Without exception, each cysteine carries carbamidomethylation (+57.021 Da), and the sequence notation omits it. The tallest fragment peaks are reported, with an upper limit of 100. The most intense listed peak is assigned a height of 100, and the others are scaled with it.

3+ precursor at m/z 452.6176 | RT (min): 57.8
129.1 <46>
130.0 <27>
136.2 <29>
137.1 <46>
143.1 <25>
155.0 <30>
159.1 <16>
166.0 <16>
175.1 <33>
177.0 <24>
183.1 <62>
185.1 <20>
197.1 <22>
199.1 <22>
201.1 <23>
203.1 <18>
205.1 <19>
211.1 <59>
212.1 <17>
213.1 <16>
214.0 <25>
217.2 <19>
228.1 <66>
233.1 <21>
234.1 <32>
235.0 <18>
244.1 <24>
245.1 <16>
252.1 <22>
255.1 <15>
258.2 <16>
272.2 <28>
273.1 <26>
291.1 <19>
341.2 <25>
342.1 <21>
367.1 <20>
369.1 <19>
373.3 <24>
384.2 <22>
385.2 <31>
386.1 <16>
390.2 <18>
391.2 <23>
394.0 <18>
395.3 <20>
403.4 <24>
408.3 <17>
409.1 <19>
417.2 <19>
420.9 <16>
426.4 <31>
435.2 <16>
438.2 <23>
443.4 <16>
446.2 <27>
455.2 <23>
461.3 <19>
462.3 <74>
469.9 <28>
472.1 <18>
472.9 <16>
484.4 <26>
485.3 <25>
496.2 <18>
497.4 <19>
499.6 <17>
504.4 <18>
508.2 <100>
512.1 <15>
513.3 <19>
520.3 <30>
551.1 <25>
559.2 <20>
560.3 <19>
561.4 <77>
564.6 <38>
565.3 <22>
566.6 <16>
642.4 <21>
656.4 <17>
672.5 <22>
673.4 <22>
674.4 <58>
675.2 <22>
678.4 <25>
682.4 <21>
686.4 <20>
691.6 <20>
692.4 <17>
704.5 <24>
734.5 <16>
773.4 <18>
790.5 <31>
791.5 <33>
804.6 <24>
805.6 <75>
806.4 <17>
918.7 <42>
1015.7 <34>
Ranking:
  VQIPIMLVGNK(+8.01)K(+8.01) (prob. 99%)
Elemental formula: C49[13C]12H110N12[15N]4O15S
Monoisotopic mass: 1354.8341 Da
Intensity explained: 29%
Backbone bonds with an ion: 8 of 11
Observed mass: 1354.831 Da
Order not fixed by the main ion series: V1-Q2, G9-K11
Peak annotations:
m/z 508.2: y(9)(2+)
m/z 561.4: y(5)
m/z 805.6: y(7)
m/z 462.3: y(4)
m/z 228.1: b(2)
m/z 211.1: b(2)-17
m/z 674.4: y(6)
m/z 137.1: y(1)-18
m/z 918.7: y(8)
m/z 1015.7: y(9)
m/z 155.0: y(1)
m/z 341.2: b(3)
m/z 403.4: y(7)(2+)
m/z 675.2: y(6) 13C
m/z 682.4: b(6)
m/z 806.4: y(7) 13C

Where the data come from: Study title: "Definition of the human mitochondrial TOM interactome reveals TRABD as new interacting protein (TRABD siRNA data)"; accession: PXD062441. The analysed material came from Homo sapiens. Recorded for this sample: strain: HEK293 Flp-In T-REx; material: whole cell lysate; medium: SILAC DMEM high glucose with 10% dialyzed FBS; time: 72 h after siRNA transfection; silac mix: TRABD siRNA versus non-targeting siRNA. Peptides were generated by digestion with trypsin. The fragmentation method was HCD, and the measurements were made on Orbitrap Ascend. Low-resolution MS/MS; allow 0.5 m/z on fragment masses.